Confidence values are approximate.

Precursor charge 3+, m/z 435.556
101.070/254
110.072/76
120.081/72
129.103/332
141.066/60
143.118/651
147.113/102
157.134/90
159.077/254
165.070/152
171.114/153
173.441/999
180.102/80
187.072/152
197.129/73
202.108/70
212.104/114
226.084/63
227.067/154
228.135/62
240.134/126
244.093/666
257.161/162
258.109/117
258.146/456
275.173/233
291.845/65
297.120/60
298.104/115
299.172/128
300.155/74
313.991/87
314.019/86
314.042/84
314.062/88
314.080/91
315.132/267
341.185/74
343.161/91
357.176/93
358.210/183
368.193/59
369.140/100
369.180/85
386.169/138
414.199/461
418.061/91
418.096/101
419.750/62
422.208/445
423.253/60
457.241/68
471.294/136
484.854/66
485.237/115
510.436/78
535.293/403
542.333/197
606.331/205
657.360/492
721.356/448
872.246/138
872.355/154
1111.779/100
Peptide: AVQDAVDALM(+15.99)QK (confidence 99%)
Mods: oxidation on M10
Chemical formula: C54H93N15O20S
Intensity explained: 53%
From protein: Ran GTPase-activating protein 1 (RANGAP1, P46060)
Residues whose order the peaks leave open: A1-V2
Fragment annotation:
101.07: imm Q
129.10: y1-H2O
143.12: a2
147.11: y1
171.11: b2
257.16: y2-H2O
258.15: y2-NH3
275.17: y2
299.17: b3
300.16: DAL internal
315.13: QDA internal
343.16: VQD internal
357.18: AVDA internal
358.21: y3-CH4SO
414.20: b4
422.21: y3
457.24: a5
471.29: y4-CH4SO
485.24: b5
535.29: y4
542.33: y5-CH4SO
606.33: y5
657.36: y6-CH4SO
721.36: y6

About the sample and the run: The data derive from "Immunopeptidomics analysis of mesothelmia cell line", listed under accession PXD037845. The sample derives from Homo sapiens. Which protease was used? None; the peptides were measured undigested. Instrument of acquisition: Orbitrap Fusion.